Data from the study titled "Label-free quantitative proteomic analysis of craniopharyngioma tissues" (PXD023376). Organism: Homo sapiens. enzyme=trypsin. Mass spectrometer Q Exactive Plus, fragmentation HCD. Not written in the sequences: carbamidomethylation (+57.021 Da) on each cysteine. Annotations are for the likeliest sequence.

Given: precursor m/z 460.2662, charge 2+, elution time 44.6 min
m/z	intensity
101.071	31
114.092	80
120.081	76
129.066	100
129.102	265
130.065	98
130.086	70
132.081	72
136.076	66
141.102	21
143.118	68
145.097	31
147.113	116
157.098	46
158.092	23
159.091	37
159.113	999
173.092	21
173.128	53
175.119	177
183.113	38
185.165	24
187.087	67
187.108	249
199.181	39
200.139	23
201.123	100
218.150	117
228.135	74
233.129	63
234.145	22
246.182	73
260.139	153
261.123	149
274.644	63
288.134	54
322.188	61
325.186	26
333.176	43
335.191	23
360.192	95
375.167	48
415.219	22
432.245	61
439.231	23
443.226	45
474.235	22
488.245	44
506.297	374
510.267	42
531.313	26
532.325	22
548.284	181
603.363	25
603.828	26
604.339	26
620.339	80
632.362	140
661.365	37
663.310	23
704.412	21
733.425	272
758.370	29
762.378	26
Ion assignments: y(1)-H2O (129.102), y(1)-NH3 (130.086), immonium Y (136.076), y(1) (147.113), a(2) (159.113), b(2) (187.108), internal LN-CO (200.139), internal LN (228.135), internal PY-CO (233.129), y(2) (246.182), internal PY (261.123), internal LNP (325.186), internal PYV (360.192), internal NPY (375.167), internal NPYV (474.235), y(4) (506.297), y(5) (620.339), y(6) (733.425)
ID: SVLNPYVK 0.98
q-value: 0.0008; Protein match: ATP synthase peripheral stalk subunit OSCP, mitochondrial (ATP5PO, P48047); Protein's organism: Homo sapiens; Peptide ends: one end was not made by the enzyme; Order not fixed by the main ion series: S1-V2, P5-Y6